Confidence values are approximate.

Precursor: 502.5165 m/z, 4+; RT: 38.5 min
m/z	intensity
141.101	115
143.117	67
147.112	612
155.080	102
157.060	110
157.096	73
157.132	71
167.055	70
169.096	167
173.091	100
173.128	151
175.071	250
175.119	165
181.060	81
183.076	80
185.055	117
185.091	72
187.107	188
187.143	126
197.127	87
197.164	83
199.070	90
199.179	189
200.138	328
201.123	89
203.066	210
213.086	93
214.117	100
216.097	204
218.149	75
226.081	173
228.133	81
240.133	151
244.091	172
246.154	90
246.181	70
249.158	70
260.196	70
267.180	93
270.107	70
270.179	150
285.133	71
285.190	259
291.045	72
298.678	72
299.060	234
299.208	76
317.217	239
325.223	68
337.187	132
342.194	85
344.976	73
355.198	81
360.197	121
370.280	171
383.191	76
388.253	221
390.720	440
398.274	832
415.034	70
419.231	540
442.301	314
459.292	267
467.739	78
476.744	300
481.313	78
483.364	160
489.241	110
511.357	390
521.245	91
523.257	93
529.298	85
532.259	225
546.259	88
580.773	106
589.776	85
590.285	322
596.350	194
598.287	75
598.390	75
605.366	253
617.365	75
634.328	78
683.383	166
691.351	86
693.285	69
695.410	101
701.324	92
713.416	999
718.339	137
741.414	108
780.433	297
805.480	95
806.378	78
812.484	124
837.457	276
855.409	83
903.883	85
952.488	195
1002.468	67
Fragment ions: y(1) +K = 147.112, y(2) +I = 260.196, y(3) +G = 317.217, y(4) +A = 388.253, y(5) +A = 459.292, y(6) +H = 596.350, y(6)^2+ = 298.678, y(7) +S = 683.383, y(7)^2+ = 342.194, y(8) +P = 780.433, y(8)^2+ = 390.720, y(9) +G = 837.457, y(9)^2+ = 419.231, y(10) +N[+0.9840] = 952.488, y(10)^2+ = 476.744, y(12)^2+ +NE = 598.287, b(3) +KGV = 285.190, b(4) +L = 398.274, b(5) +I = 511.357, b(6) +S = 598.390, b(7) +D = 713.416, b(8) +V = 812.484, y(3)-H2O = 299.208, y(10)-H2O^2+ = 467.739, y(11)-H2O^2+ = 532.259, y(12)-NH3^2+ = 589.776, b(2)-NH3 = 169.096, b(3)-H2O = 267.180, b(7)-H2O = 695.410, a(4) = 370.280, a(5) = 483.364, internal GP = 155.080, internal GV = 157.096, internal IS-CO = 173.128, internal SD-CO = 175.071, internal SD-H2O = 185.055, internal PS = 185.091, internal IS = 201.123, internal SD = 203.066, internal VN = 214.117, internal NE-CO = 216.097, internal NE-H2O = 226.081, internal NE = 244.091, internal N[+0.9840]GP = 270.107, internal GVL = 270.179, internal PSHAAG = 521.245
Rank 1: KGVLISDVNEN[+0.9840]GPSHAAGIK
How sure: 99%
Formula: C86H143N25O30
Precursor error: -3.2 ppm
Intensity explained: 62%
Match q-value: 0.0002
Protein match: Putative periplasmic serine endoprotease DegP-like (htrA, A0A0K2GGK4)
Position in protein: 313-332
Organism: Nitrospira moscoviensis
Observed mass: 2006.037 Da
Order not shown by the fragments: K1-V3, N9-E10

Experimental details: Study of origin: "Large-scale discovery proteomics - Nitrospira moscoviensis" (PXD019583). The sample was obtained from Nitrospira moscoviensis. Recorded for this sample: run type: fraction series; strain: M-1; genome: NZ_CP011801.1; material: cells; medium: NOB mineral salts medium with nitrite; setting: membrane bioreactor, steady state; extract: soluble protein fraction, high pH reversed-phase fractionated; fraction: high pH fraction 3. Proteolytic enzyme: trypsin. The measurements were made on Q Exactive.